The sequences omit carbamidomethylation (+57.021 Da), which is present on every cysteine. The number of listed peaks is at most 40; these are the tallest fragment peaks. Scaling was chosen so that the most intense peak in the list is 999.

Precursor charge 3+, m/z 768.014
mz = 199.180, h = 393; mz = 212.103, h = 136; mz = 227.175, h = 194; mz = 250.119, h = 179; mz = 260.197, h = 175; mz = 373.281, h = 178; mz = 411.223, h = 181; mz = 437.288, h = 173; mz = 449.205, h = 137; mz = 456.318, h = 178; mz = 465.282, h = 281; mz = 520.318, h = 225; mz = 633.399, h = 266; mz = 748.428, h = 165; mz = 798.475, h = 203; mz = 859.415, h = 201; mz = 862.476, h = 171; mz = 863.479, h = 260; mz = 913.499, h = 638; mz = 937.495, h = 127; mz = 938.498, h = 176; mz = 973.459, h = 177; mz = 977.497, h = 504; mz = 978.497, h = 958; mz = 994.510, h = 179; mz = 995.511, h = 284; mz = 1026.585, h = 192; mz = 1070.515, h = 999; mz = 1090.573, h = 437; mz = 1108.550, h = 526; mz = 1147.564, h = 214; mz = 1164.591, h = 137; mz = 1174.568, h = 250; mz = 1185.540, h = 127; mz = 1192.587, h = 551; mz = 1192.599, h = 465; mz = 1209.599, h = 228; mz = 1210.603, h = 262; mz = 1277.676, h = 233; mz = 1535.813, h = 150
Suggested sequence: NYATNGYLGYDPNGDYIYTK
Chance of being right: 90%
PTMs: none | Calculated mass: 2301.0226 Da | Share of listed intensity explained: 16% | Protein: TIR domain-containing protein (NEMVEDRAFT_v1g243976, A7SAI7) | Location: 227-246 | Precursor neutral mass: 2301.020 Da | Residues the ladder does not order: N1-Y10, G14-I17, Y18-K20
Marked peaks:
y3 411.223
y7 859.415
y8 973.459
y9 1070.515
y10 1185.540
a2 250.119

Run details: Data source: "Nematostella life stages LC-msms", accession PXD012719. Organism: Nematostella vectensis. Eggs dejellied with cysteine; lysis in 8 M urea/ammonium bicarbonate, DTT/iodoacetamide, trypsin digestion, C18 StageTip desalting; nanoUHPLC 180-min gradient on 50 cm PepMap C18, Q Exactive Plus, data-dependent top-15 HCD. Digest: trypsin. The peak lists were processed by MaxQuant, which moves fragments of known charge to their 1+ m/z.